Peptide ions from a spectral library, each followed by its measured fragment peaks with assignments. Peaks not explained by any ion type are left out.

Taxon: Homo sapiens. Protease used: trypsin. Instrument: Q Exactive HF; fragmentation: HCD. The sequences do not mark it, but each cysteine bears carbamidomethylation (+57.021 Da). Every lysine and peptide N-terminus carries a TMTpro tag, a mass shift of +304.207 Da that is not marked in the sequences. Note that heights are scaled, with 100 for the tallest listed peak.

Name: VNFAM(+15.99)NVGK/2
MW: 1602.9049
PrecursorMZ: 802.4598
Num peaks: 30
305.214 49 tag ion
333.156 7 int(NFA)
376.288 53 a1
404.283 100 b1
451.320 39 y1
490.331 13 a2
508.342 100 y2
518.326 52 b2
607.410 31 y3
637.400 44 a3
665.395 44 b3
708.437 8 a4
721.454 31 y4
736.432 49 b4
770.461 83 precursor-CH4SO^2
804.491 41 y5-CH4SO
819.470 18 b5-CH4SO
868.484 7 y5
875.527 30 y6-CH4SO
883.466 7 b5
933.512 31 b6-CH4SO
939.523 7 y6
997.507 16 b6
1022.597 11 y7-CH4SO
1032.580 27 b7-CH4SO
1068.583 5 a7
1089.602 8 b8-CH4SO
1096.575 8 b7
1136.639 28 y8-CH4SO
1200.636 7 y8
Probability: 0.99

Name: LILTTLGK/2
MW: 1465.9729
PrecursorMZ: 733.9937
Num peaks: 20
305.215 43 tag ion
390.304 32 a1
418.299 100 b1
451.320 36 y1
503.387 6 a2
508.342 56 y2
531.383 65 b2
621.426 27 y3
644.467 45 b3
722.473 26 y4
727.506 7 b4-H2O
745.515 20 b4
823.521 27 y5
828.553 19 b5-H2O
846.561 13 b5
936.607 28 y6
941.632 11 b6-H2O
959.643 6 b6
1016.664 5 b7
1049.691 24 y7
Probability: 0.99

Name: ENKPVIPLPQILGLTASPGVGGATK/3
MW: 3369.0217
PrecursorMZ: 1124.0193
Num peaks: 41
226.119 26 int(PQ)
254.151 4 int(PGV)
305.214 11 tag ion
339.203 21 int(LPQ)
434.258 6 b1
436.257 11 int(PLPQ)
451.321 26 y1
452.286 7 int(LPQI)
495.800 18 y8^2
509.309 5 int(PQILG)
539.318 7 y9^2
549.340 9 int(PLPQI)
552.368 16 y2
588.867 13 b5^2
622.392 7 int(PQILGL)
623.403 9 y3
645.409 46 b6^2
662.423 7 y4-H2O
680.432 17 y4
719.444 8 y5-H2O
737.450 54 y5
750.477 38 b8^2
836.518 8 y6
863.034 26 b10^2
893.537 13 y7
919.576 23 b11^2
952.613 5 a3
972.581 6 y8-H2O
976.123 13 b12^2
980.605 33 b3
990.593 100 y8
1004.628 16 b13^2
1061.170 4 b14^2
1077.624 32 y9
1102.683 7 b15-H2O^2
1176.727 23 b5
1249.712 19 y11
1261.808 6 a6
1289.810 74 b6
1419.812 10 y13
1499.944 28 b8
Probability: 0.99

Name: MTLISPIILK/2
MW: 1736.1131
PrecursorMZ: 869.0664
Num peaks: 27
183.150 6 int(PI-CO)
211.144 12 int(PI)
298.177 8 int(ISP)
305.215 39 tag ion
324.229 9 int(PII)
408.260 19 a1
411.262 8 int(LISP)
436.256 63 b1
451.321 100 y1
509.309 7 a2
537.304 48 b2
564.405 59 y2
622.394 10 a3
632.378 11 b3-H2O
650.388 79 b3
677.489 41 y3
735.479 12 a4
763.472 72 b4
832.495 12 b5-H2O
833.497 12 b5-H2O isotope
850.505 51 b5
887.628 50 y5
888.629 51 y5 isotope
974.658 33 y6
1060.640 13 b7
1087.745 6 y7
1173.723 7 b8
Probability: 0.99